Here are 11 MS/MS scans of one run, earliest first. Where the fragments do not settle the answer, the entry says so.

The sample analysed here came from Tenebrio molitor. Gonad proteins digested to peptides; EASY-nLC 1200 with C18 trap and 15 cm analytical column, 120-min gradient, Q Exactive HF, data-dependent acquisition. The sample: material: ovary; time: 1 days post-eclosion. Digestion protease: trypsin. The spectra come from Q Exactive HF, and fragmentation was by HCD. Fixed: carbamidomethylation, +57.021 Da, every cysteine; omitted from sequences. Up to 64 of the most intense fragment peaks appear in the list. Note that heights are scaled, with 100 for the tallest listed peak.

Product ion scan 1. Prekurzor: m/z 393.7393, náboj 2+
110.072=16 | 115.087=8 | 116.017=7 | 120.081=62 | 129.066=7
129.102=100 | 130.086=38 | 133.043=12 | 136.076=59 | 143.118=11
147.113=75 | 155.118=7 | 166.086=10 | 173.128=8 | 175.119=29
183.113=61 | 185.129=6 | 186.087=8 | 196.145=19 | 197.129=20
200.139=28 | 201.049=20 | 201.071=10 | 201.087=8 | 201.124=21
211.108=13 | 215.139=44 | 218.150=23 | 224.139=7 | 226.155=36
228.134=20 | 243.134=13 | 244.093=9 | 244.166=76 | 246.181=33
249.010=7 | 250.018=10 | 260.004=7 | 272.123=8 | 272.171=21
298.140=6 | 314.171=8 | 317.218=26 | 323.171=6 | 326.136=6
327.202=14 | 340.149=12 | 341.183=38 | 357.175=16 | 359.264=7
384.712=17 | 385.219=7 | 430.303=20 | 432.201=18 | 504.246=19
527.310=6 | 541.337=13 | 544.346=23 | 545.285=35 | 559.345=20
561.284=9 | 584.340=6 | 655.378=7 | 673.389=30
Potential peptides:
1) LENIVAK 95%
Calculated mass: 785.4647 Da
Intensity explained: 36%
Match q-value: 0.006
From protein: Thioredoxin domain-containing protein (GEV33_009817, A0A8J6HF40)
Protein positions: 74-80
Observed mass: 785.464 Da
Explained peaks:
- y_1-H2O, 129.10
- y_1, 147.11
- a_2, 215.14
- y_1-NH3, 130.09
- y_6, 673.39
- y_2-H2O, 200.14
- y_3, 317.22
- y_2, 218.15
- y_5, 544.35
- y_2-NH3, 201.12
- y_4, 430.30
- b_3, 357.18
- int(NIV), 327.20
- b_2, 243.13
- b_3-NH3, 340.15
- y_6-H2O, 655.38

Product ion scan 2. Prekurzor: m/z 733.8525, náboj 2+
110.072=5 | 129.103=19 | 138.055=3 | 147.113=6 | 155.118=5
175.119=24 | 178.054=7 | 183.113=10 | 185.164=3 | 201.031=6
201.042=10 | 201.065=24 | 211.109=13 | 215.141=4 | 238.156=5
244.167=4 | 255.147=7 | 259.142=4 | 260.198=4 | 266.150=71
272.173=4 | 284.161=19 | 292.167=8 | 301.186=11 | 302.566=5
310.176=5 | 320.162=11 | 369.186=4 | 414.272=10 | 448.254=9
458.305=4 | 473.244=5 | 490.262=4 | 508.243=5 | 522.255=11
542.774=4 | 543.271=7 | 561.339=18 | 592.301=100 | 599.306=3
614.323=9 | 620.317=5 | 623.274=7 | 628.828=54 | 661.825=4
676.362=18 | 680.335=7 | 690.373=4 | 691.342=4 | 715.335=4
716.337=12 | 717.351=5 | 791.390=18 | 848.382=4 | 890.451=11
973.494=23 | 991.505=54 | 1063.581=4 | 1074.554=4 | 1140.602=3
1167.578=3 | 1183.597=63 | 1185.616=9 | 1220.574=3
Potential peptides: no reliable match
Observed mass: 1465.690 Da

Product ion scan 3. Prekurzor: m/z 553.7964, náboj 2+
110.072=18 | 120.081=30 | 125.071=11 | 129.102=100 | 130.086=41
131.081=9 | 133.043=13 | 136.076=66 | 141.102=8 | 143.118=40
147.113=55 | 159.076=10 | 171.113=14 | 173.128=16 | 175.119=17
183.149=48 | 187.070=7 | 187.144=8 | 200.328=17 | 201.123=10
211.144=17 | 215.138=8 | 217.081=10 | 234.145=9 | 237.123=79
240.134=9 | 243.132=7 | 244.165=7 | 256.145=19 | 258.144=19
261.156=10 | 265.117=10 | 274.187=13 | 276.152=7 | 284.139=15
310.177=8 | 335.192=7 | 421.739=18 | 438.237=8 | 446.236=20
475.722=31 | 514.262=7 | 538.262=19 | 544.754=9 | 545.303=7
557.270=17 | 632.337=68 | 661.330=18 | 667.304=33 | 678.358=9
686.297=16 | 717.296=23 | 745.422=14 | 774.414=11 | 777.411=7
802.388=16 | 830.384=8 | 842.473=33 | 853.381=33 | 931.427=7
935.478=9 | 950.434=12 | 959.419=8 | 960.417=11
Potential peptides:
1) TYPISVGQNK 98%
Calculated mass: 1105.5768 Da
Intensity explained: 41%
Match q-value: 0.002
From protein: Vitellogenin (GEV33_007113, A0A8J6HJW5)
Protein positions: 3272-3281
Observed mass: 1105.578 Da
Explained peaks:
- y_1-H2O, 129.10
- a_2, 237.12
- y_6, 632.34
- immonium Y, 136.08
- y_1, 147.11
- y_1-NH3, 130.09
- y_8, 842.47
- y_4, 446.24
- y_8^2+, 421.74
- y_7, 745.42
- y_2, 261.16
- b_2, 265.12
- y_5, 545.30

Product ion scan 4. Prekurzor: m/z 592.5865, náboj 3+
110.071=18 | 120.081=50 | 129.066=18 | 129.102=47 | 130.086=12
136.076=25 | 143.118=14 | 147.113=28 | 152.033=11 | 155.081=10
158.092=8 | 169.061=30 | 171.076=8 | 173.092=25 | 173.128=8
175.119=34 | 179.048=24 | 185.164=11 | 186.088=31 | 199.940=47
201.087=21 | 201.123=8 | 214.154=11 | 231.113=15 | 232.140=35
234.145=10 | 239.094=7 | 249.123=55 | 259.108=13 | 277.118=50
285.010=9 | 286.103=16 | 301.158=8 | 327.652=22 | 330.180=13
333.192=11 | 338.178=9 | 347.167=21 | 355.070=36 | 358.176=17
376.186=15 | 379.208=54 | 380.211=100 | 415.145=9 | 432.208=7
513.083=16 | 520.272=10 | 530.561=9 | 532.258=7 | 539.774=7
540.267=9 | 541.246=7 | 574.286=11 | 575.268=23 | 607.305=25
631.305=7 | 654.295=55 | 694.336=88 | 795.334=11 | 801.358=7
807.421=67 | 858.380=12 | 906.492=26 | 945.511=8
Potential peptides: no reliable match
Observed mass: 1774.738 Da
A peptide near this m/z would explain some peaks: EFVLSSSNTAK (2+), giving y_1 147.11, b_2 277.12, b_3 376.19, y_5 520.27, y_6 607.31, y_7 694.34, y_8 807.42, y_9 906.49

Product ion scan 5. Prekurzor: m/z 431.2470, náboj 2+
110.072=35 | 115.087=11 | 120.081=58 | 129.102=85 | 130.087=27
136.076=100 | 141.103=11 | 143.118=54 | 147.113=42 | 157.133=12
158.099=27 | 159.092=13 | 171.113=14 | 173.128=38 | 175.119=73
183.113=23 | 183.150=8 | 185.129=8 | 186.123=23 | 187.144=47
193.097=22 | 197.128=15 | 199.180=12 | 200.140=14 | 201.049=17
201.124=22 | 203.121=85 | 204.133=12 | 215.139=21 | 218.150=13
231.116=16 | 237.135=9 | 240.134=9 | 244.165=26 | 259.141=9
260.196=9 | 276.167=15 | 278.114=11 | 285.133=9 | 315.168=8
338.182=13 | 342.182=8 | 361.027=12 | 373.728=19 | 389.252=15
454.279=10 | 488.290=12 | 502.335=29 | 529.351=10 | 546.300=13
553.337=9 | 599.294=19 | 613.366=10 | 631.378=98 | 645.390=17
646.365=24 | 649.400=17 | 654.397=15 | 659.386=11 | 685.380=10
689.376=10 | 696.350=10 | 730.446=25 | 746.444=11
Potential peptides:
1) MVEIITR 95%
Calculated mass: 860.4790 Da
Intensity explained: 25%
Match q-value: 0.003
From protein: Small ribosomal subunit protein eS1 (GEV33_006556, A0A8J6HL19)
Protein positions: 171-177
Observed mass: 860.479 Da
Explained peaks:
- y_5, 631.38
- a_2, 203.12
- y_1, 175.12
- y_4, 502.34
- y_6, 730.45
- b_2, 231.12
- y_3, 389.25
- y_2, 276.17
- y_5-H2O, 613.37
- y_2-NH3, 259.14

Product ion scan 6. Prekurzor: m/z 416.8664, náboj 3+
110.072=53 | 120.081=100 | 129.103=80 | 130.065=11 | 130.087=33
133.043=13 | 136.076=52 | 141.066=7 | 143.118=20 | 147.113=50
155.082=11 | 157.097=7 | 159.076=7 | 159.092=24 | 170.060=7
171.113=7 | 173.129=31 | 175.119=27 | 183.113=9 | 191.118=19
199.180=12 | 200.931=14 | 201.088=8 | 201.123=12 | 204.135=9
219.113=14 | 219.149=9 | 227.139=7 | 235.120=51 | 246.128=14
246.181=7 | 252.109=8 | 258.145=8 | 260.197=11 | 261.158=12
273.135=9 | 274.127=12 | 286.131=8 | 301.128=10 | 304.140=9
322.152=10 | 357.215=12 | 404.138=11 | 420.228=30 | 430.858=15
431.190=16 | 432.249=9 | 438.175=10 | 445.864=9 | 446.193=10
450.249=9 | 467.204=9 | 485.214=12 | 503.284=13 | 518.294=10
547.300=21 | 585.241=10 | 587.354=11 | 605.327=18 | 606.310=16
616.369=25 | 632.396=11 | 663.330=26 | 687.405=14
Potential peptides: not identified
Observed mass: 1247.577 Da

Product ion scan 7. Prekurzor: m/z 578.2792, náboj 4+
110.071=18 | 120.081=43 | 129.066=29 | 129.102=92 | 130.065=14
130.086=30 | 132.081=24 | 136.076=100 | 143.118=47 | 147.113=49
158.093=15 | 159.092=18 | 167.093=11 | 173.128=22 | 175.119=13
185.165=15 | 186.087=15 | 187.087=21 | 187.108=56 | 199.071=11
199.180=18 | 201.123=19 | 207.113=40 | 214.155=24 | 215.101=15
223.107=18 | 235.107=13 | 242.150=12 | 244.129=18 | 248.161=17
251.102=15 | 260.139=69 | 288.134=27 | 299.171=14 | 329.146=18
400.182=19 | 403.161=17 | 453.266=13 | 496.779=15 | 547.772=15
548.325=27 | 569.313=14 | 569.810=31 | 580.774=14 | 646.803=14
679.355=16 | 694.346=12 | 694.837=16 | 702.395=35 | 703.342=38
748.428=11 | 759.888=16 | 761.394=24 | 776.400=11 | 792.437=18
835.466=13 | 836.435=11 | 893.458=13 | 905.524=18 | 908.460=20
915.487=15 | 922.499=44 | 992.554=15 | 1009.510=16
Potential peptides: unassigned
Observed mass: 2309.088 Da

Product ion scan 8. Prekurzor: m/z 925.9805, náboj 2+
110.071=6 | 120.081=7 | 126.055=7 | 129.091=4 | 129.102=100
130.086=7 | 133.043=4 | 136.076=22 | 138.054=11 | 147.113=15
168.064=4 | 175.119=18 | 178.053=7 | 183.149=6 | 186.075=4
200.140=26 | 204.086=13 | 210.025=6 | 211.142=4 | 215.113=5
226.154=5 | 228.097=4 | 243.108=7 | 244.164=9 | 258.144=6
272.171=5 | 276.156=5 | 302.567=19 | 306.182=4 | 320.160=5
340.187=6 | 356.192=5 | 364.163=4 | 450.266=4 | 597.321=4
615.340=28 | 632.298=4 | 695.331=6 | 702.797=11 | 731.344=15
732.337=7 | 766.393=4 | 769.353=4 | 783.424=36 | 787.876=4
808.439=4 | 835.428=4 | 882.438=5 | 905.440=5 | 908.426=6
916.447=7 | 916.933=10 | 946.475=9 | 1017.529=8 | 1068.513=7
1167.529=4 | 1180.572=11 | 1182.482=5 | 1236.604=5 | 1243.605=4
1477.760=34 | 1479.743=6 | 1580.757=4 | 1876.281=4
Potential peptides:
1) SSAKPSLYAYPAPLEEK 99%
Calculated mass: 1849.9462 Da
Intensity explained: 45%
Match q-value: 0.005
From protein: 26S proteasome regulatory subunit RPN2 C-terminal domain-containing protein (GEV33_002987, A0A8J6LEF3)
Protein positions: 191-207
Observed mass: 1849.946 Da
Explained peaks:
- y_1-H2O, 129.10
- y_7, 783.42
- y_13, 1477.76
- y_5, 615.34
- immonium Y, 136.08
- y_1, 147.11
- y_9, 1017.53
- y_1-NH3, 130.09
- int(PLE), 340.19
- y_2-H2O, 258.14
- b_4-H2O, 356.19
- y_2, 276.16
- y_5-H2O, 597.32
- b_3-H2O, 228.10
- y_7-NH3, 766.39

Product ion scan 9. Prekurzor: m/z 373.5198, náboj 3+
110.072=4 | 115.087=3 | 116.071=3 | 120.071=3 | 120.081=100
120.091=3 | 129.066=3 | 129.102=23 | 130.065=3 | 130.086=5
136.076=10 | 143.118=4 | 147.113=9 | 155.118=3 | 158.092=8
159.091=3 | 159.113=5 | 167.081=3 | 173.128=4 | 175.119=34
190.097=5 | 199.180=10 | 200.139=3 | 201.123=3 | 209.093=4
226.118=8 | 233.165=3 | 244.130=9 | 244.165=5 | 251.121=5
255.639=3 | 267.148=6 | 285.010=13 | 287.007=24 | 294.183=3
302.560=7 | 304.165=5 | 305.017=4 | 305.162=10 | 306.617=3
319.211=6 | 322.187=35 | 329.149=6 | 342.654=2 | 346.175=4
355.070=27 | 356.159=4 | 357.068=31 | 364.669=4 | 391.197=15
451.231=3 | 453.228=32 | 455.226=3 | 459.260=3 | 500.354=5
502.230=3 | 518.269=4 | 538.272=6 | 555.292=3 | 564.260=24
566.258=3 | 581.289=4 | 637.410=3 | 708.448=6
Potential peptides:
1) DKFFQMFR 95%
Calculated mass: 1117.5379 Da
Intensity explained: 47%
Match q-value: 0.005
Observed mass: 1117.538 Da
Explained peaks:
- immonium F, 120.08
- y_2, 322.19
- y_1, 175.12
- y_3, 453.23
- y_4-NH3, 564.26
- b_3, 391.20
- y_2-NH3, 305.16
- b_2, 244.13
- y_1-NH3, 158.09
- b_2-H2O, 226.12
- b_4, 538.27
- y_4, 581.29

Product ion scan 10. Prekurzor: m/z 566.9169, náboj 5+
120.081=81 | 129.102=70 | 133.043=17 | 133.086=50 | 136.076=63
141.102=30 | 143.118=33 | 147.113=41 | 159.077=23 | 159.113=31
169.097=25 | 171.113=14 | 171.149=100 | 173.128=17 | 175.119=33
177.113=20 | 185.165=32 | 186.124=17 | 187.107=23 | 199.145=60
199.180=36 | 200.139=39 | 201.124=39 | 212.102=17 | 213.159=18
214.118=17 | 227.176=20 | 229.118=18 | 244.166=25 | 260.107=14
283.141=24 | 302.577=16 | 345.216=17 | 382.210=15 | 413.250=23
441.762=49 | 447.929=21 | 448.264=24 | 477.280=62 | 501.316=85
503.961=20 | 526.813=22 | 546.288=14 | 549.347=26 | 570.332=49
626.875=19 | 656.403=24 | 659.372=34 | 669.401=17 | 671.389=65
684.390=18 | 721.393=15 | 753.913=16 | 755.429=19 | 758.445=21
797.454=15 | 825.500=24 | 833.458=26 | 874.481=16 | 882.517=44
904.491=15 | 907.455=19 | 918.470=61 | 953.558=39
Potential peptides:
1) VVISRPTGPSGQGNLDISVAGPNIPTKR 90%
Calculated mass: 2829.5461 Da
Intensity explained: 32%
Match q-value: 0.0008
Observed mass: 2829.548 Da
Explained peaks:
- a_2, 171.15
- y_4, 501.32
- y_9^2+, 477.28
- b_2, 199.15
- y_11^2+, 570.33
- y_8^2+, 441.76
- y_8, 882.52
- y_9, 953.56
- y_1, 175.12
- y_7, 825.50
- y_7^2+, 413.25
- y_10^2+, 526.81
- y_12^2+, 626.88
- y_13^2+, 684.39
- int(GPNI), 382.21

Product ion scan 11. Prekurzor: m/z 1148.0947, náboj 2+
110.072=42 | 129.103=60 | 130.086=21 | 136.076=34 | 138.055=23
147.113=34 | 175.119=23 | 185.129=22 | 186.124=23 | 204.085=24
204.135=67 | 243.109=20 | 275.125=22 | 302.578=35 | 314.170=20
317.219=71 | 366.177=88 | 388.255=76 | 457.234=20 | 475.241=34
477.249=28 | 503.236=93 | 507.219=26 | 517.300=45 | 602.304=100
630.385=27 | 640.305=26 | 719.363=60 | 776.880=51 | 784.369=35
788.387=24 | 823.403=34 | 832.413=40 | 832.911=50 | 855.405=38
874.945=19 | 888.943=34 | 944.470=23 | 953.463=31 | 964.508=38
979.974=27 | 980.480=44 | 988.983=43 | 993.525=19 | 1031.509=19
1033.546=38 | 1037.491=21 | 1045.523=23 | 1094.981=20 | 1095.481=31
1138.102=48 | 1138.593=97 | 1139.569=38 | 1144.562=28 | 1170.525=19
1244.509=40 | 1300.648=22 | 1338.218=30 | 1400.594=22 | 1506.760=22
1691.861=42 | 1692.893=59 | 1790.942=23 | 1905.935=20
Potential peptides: no peptide assigned
Observed mass: 2294.175 Da